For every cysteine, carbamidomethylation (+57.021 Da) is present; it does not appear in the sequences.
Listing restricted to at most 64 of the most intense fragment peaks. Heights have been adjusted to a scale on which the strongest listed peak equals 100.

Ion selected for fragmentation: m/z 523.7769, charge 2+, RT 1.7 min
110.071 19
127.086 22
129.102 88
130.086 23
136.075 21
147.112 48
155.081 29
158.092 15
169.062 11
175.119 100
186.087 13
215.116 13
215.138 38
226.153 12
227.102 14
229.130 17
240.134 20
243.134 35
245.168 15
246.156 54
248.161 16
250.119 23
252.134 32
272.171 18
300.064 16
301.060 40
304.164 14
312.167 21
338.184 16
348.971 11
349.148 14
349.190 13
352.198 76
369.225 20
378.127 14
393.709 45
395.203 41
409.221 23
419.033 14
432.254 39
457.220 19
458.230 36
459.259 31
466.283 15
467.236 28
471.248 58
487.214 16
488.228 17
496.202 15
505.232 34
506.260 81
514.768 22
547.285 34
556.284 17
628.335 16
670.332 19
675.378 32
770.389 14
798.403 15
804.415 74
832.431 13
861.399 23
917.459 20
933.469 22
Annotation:
y1 +R: 175.119
y2 +E: 304.164
y3 +K: 432.254
y4 +D: 547.285
y5 +K: 675.378
y6 +E: 804.415
y7 +E: 933.469
y7^2: 467.236
b2 +LE: 243.134
y1-17: 158.092
y6-18^2: 393.709
y7-18^2: 458.230
a2: 215.138
parent-18^2: 514.768
Proposed peptides:
- LEEKDKER (0.99)
PTMs: none | Formula: C43H75N13O17 | Calculated monoisotopic mass: 1045.5404 Da | Error: -1.1 ppm | Bond coverage: 7 of 7 | Protein: ATP-dependent RNA helicase DDX42 (DDX42, Q86XP3) | Taxon: Homo sapiens

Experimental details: This sample is of Homo sapiens origin. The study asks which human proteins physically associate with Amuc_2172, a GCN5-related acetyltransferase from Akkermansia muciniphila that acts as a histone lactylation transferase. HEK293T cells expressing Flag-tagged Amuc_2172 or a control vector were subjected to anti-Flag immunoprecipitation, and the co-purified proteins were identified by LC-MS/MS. The sample: strain: HEK293T; material: cells; genotype: overexpression of Flag-tagged Amuc_2172; treatment: bait: Flag-Amuc_2172; extract: anti-Flag immunoprecipitation. The proteins underwent trypsin digestion. Data were collected with HCD fragmentation on Orbitrap Fusion Lumos.